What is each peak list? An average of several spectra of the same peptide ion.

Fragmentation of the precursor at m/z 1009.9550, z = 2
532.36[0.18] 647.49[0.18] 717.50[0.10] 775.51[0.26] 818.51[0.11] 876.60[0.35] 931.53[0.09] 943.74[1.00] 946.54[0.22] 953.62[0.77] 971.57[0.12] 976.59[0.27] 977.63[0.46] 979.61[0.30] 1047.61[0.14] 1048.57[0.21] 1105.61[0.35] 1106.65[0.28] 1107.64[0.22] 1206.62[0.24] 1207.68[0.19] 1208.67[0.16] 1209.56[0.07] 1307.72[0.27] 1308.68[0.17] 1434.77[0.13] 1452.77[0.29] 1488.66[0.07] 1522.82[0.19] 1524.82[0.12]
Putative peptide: GASTTAGS(+79.97)TTGATTGANAVQSK 15%; else GASTTAGST(+79.97)TGATTGANAVQSK 10%; else GAS(+79.97)TTAGSTTGATTGANAVQSK 10%; else GASTT(+79.97)AGSTTGATTGANAVQSK 5%
What each peak is (first sequence):
  532.36 y5
  717.50 y7
  976.59 y10
  1047.61 y11

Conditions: The sample was taken from Plasmodium falciparum. How were the ions fragmented? By CID. Fragment masses are of low resolution, good to about 0.5 m/z.